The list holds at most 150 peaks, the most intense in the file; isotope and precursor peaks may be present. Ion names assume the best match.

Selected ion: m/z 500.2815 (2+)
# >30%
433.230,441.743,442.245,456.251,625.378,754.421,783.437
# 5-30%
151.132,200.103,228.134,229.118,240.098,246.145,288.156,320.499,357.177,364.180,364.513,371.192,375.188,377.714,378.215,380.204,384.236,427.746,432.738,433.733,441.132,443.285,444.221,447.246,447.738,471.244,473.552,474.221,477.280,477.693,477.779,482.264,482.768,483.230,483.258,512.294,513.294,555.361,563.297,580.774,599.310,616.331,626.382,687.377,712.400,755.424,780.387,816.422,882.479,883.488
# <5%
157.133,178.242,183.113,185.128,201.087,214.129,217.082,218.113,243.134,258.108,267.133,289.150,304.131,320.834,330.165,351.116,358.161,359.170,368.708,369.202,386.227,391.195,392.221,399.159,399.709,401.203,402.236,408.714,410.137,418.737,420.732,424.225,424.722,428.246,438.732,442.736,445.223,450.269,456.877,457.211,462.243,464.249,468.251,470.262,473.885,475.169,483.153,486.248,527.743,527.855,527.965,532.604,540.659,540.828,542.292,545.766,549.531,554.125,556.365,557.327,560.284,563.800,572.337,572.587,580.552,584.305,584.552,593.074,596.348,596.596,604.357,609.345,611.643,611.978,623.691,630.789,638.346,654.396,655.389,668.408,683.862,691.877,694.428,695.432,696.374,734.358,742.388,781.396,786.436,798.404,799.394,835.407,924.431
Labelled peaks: 200.103 (internal-AQ) | 214.129 (b2) | 228.134 (y2-H2O) | 229.118 (y2-NH3) | 240.098 (internal-EQ-H2O) | 243.134 (internal-LE) | 246.145 (y2) | 258.108 (internal-EQ) | 357.177 (y3-H2O) | 358.161 (y3-NH3) | 368.708 (b7-H2O^2+) | 369.202 (b7-NH3^2+) | 371.192 (internal-QLE) | 375.188 (y3) | 377.714 (b7^2+) | 378.215 (b7^2+ isotope) | 384.236 (b4) | 432.738 (b8-H2O^2+) | 433.230 (b8-NH3^2+) | 433.733 (b8-NH3^2+ isotope) | 441.743 (b8^2+) | 442.245 (b8^2+ isotope) | 470.262 (y4-H2O) | 471.244 (y4-NH3) | 512.294 (b5) | 513.294 (b5 isotope) | 599.310 (y5-NH3) | 616.331 (y5) | 625.378 (b6) | 626.382 (b6 isotope) | 754.421 (b7) | 755.424 (b7 isotope) | 786.436 (y7) | 882.479 (b8) | 883.488 (b8 isotope)
Candidates, best first:
  GRVAQLEQV	firm, 99%
Modifications: none; Formula: C42H74N14O14; Mass error: -2.4 ppm; Backbone bonds with an ion: 6 of 8; Protein match: Small nuclear ribonucleoprotein Sm D3 (SNRPD3, P62318); Observed mass: 998.548 Da; Order not fixed by the main ion series: G1-R2, V3-A4

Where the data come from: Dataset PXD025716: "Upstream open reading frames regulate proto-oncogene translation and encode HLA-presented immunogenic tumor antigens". The analysed material came from Homo sapiens. Sample details: material: CD34-enriched hematopoietic progenitor cells from mobilized blood; clinical group: benign (no hematological malignancy); extract: HLA class I peptides (W6/32 immunoaffinity); method: nano-LC-MS/MS, Orbitrap Fusion Lumos, CID, positive. Digestion protocol: none (no protease). Fragmentation method: CID.